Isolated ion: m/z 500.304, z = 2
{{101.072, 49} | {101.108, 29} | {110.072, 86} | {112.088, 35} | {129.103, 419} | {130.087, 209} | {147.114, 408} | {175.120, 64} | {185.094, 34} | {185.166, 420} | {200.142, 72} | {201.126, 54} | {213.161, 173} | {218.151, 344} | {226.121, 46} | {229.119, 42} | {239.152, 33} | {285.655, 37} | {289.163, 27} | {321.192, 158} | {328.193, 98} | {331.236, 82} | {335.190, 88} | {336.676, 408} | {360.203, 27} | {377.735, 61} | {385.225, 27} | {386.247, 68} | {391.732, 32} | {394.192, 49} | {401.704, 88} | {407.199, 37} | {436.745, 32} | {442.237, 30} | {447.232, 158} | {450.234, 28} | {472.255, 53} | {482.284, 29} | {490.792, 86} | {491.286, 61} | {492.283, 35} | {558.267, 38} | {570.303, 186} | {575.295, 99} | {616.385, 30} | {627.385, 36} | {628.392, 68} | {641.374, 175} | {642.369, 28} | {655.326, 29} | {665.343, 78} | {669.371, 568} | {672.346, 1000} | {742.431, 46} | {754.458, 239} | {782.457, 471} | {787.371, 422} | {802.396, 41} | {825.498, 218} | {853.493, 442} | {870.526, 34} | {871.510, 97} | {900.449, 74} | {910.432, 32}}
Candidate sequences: {"VERGQVLAK": "firm"}
Formula: C43H78N14O13; Matched intensity: 50%; Cleavages seen: 6 of 8; Termini: one end was not made by the enzyme
Peak identities: y(1) = 147.114; y(2) = 218.151; y(3) = 331.236; y(7)++ = 386.247; b(2) = 229.119; b(3) = 385.225; b(5) = 570.303; b(5)++ = 285.655; b(6) = 669.371; b(6)++ = 335.190; b(7) = 782.457; b(7)++ = 391.732; b(8) = 853.493; y(1)-H2O = 129.103; y(1)-NH3 = 130.087; y(2)-H2O = 200.142; y(7)-NH3 = 754.458; y(7)-NH3++ = 377.735; a(2) = 201.126; a(6) = 641.374; a(8) = 825.498; imm(Q) = 101.072; imm(K) = 101.108; imm(R-NH3) = 112.088

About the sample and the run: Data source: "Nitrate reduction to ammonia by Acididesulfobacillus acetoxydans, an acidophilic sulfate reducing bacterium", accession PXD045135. This sample is of Acididesulfobacillus acetoxydans origin. Sample conditions: strain: DSM 29876; material: cells; medium: anoxic basal medium with glycerol and yeast extract; time: mid-exponential phase; treatment: sulfate as electron acceptor (20 mM sulfate). The enzyme used for digestion was trypsin. The mass spectrometer used was Orbitrap Exploris 480, with HCD as the fragmentation method.